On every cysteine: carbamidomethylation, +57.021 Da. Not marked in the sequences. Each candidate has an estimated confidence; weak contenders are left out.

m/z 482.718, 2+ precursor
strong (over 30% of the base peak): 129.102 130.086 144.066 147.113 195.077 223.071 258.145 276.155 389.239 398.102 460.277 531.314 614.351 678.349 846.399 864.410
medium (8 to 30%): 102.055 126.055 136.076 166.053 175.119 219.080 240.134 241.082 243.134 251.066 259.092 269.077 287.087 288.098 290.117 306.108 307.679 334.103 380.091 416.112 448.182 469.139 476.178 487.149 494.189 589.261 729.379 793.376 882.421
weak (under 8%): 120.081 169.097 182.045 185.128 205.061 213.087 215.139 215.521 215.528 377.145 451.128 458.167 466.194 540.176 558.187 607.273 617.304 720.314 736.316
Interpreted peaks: imm E (102.055), y1-H2O (129.102), y1-NH3 (130.086), a1 (144.066), y1 (147.113), internal-AL (185.128), internal-LE-CO (215.139), internal-M(+15.99)A (219.080), internal-LE (243.134), y2-H2O (258.145), a2 (259.092), b2-H2O (269.077), y2 (276.155), b2 (287.087), internal-M(+15.99)AA (290.117), y3 (389.239), b3-H2O (416.112), y4 (460.277), b4-H2O (487.149), y5 (531.314), b5-H2O (558.187), y6-CH4SO (614.351), y6 (678.349), y7-CH4SO (729.379), y7 (793.376)
Sequence: (+42.01)-EDM(+15.99)AALEK (leaning, 80%); alternatively anything else (doubtful, 20%)

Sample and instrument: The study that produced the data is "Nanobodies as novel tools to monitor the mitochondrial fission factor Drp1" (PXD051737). The origin of the sample is Homo sapiens. Sample details: strain: HEK293; material: cell lysate pull-down (bound fraction); extract: nanotrap immunoprecipitation. Peptides were generated by digestion with trypsin. The peptides were measured on Q Exactive HF. Fragments with a clear isotope pattern were recalculated as singly charged ions.